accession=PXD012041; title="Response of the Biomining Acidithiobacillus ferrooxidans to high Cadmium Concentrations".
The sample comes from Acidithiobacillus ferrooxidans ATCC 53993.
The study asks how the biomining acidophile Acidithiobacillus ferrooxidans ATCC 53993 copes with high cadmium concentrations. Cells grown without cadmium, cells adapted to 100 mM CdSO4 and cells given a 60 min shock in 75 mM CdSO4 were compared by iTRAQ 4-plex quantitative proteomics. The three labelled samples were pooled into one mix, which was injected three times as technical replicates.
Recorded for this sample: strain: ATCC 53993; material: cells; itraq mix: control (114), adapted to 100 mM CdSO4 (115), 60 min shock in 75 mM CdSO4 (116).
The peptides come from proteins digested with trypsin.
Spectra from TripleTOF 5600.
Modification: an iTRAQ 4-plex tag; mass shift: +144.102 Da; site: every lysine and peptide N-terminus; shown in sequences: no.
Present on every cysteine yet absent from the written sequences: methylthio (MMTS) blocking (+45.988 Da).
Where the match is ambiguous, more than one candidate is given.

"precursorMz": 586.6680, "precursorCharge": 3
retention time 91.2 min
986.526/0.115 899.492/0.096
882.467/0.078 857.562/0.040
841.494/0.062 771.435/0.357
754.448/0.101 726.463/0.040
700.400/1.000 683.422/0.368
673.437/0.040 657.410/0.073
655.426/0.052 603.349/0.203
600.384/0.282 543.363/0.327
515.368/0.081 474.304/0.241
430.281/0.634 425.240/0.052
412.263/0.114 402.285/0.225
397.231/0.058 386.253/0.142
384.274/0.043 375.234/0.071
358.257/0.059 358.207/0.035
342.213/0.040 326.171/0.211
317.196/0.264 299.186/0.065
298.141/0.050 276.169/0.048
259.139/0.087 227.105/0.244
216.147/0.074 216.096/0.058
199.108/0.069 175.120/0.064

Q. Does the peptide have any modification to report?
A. No.

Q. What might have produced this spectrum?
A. ATLLGTASQAPEVVTR (99%)

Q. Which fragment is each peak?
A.
175.120: y1
199.108: internal PE-CO
216.096: internal SQ
216.147: b1
227.105: internal PE
259.139: y2-NH3
276.169: y2
298.141: internal APE
299.186: b2-H2O
317.196: b2
326.171: internal PEV
358.207: y3-NH3
375.234: y3
402.285: a3
412.263: b3-H2O
425.240: internal PEVV
430.281: b3
474.304: y4
515.368: a4
543.363: b4
600.384: b5
603.349: y5
683.422: b6-H2O
700.400: y6
754.448: b7-H2O
771.435: y7
841.494: b8-H2O
882.467: y8-NH3
899.492: y8
986.526: y9